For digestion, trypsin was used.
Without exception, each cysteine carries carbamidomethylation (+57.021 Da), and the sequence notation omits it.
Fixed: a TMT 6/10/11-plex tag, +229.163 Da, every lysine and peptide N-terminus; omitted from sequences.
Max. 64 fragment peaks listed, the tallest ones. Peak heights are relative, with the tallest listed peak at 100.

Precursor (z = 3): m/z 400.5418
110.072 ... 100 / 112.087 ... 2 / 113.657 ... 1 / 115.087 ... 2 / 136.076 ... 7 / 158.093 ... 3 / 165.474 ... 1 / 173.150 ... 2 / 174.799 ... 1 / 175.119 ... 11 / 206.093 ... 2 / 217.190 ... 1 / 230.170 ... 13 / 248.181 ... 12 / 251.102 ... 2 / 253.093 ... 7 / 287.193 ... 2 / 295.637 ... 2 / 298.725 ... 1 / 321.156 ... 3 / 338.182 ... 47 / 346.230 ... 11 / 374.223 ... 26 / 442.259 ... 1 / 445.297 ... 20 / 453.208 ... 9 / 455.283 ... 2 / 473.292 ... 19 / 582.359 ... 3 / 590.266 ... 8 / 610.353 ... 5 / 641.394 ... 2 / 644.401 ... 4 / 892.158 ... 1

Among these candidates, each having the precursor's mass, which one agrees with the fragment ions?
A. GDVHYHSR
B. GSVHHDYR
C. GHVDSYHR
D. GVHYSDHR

Answer: B (GSVHHDYR). b and y ions matched to peaks: 2 for A, 9 for B, 2 for C and 2 for D.

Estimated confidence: confident
Peak identities:
* 110.07 = imm H
* 112.09 = imm R-NH3
* 136.08 = imm Y
* 158.09 = y1-NH3
* 175.12 = y1
* 230.17 = intact tag
* 253.09 = int. HD
* 287.19 = b1
* 295.64 = y4(2+)
* 321.16 = y2-NH3
* 338.18 = y2
* 346.23 = a2
* 374.22 = b2
* 445.30 = a3
* 453.21 = y3
* 455.28 = b3-H2O
* 473.29 = b3
* 582.36 = a4
* 590.27 = y4
* 610.35 = b4